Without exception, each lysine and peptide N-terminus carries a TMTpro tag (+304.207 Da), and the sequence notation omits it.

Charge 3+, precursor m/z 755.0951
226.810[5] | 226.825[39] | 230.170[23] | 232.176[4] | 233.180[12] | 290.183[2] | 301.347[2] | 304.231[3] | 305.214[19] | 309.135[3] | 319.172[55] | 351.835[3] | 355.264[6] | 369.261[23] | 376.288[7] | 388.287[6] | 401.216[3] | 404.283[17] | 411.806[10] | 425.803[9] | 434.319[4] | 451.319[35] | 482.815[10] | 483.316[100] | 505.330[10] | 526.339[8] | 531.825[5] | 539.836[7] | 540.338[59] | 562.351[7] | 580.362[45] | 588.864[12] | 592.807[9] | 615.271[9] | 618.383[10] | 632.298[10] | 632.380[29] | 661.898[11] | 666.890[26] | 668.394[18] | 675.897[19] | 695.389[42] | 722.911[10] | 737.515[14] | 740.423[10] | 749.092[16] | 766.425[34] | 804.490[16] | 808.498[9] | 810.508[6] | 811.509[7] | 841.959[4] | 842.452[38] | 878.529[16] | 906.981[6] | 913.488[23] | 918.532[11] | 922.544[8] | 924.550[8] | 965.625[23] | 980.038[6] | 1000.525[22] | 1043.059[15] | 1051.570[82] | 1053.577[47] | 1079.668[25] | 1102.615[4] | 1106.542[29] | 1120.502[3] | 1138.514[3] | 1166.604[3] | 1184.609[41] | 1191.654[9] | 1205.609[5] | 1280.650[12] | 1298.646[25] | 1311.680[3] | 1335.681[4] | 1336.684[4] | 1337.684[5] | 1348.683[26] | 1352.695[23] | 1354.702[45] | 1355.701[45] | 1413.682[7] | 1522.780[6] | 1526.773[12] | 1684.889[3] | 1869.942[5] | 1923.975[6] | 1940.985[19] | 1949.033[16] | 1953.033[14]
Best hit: KIDNPSSFADEK (confidence 0.99)
Chemical formula: C82[13C]21H166N18[15N]6O31; Theoretical neutral mass: 2262.2677 Da; Explained intensity: 45%; Backbone bonds with an ion: 11 of 11; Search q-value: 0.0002; Source protein: Peptidase, M16 family (Bd1078, Q6MNZ4); Location: 177-188
Annotated peaks:
m/z 305.21: intact tag
m/z 369.26: b1++
m/z 425.80: b2++
m/z 451.32: y1
m/z 483.32: b3++
m/z 531.83: b4-NH3++
m/z 540.34: b4++
m/z 562.35: y2-H2O
m/z 580.36: y2
m/z 588.86: b5++
m/z 592.81: y8++
m/z 632.38: b6++
m/z 666.89: b7-H2O++
m/z 675.90: b7++
m/z 695.39: y3
m/z 737.52: b1
m/z 740.42: b8-H2O++
m/z 749.09: prec-H2O+++
m/z 766.43: y4
m/z 906.98: b11++
m/z 913.49: y5
m/z 965.63: b3
m/z 1000.53: y6
m/z 1079.67: b4
m/z 1166.60: y8-H2O
m/z 1184.61: y8
m/z 1280.65: y9-H2O
m/z 1298.65: y9
m/z 1413.68: y10
m/z 1526.77: y11

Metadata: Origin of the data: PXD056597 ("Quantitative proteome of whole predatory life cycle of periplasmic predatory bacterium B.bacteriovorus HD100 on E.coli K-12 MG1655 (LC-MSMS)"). The material is from Bdellovibrio bacteriovorus HD100. Conditions of this sample: strain: HD100 and K-12 MG1655; material: cell pellet; genotype: wild type; medium: Ca/HEPES buffer. The sample was digested using trypsin. The instrument was Orbitrap Fusion Lumos.